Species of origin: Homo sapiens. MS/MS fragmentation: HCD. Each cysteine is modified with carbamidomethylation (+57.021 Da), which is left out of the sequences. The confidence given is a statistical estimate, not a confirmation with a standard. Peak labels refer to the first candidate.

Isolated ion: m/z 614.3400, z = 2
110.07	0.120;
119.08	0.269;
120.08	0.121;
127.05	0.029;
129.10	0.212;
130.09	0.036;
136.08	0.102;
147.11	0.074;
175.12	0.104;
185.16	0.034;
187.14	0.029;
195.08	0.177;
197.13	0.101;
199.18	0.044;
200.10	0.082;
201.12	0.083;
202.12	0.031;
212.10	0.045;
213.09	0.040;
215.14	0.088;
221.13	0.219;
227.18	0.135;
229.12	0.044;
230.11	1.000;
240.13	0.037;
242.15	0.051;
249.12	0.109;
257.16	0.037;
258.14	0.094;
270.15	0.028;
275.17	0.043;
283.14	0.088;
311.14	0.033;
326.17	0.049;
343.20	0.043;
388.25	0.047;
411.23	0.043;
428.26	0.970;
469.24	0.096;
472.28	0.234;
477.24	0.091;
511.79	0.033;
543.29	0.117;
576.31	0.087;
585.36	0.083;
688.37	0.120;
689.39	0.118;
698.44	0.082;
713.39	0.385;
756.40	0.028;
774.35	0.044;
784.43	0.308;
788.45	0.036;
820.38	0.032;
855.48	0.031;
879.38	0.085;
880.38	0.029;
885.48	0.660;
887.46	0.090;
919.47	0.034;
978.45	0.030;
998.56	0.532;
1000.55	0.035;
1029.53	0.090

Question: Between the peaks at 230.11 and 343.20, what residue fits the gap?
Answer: The interval measures 113.09 and matches leucine or isoleucine (L/I), residue mass 113.08.

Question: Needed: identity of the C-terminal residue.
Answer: Arginine [R].

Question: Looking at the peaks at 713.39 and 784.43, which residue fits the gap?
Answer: Subtraction gives 71.04, which matches the residue mass of alanine (A) (71.04).

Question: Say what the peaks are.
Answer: 175.12 y1, 428.26 y4, 543.29 y5, 713.39 y7, 784.43 y8, 885.48 y9, 998.56 y10, 230.11 b2, 343.20 b3, 411.23 y4-17, 212.10 b2-18, 213.09 b2-17, 326.17 b3-17, 202.12 a2, 187.14 int. IT-28, 197.13 int. PV, 201.12 int. LD-28, 215.14 int. IT, 229.12 int. LD, 242.15 int. QI

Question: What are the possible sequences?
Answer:
- TQITAGLDPVGR, probability 0.99

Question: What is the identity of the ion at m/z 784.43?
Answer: That's y8 at m/z 784.43, in other words the last 8 residues (AGLDPVGR), charge 1+.

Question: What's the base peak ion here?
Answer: Ion: b2. m/z: 230.11. Corresponds to the first 2 residues (TQ), charge 1+.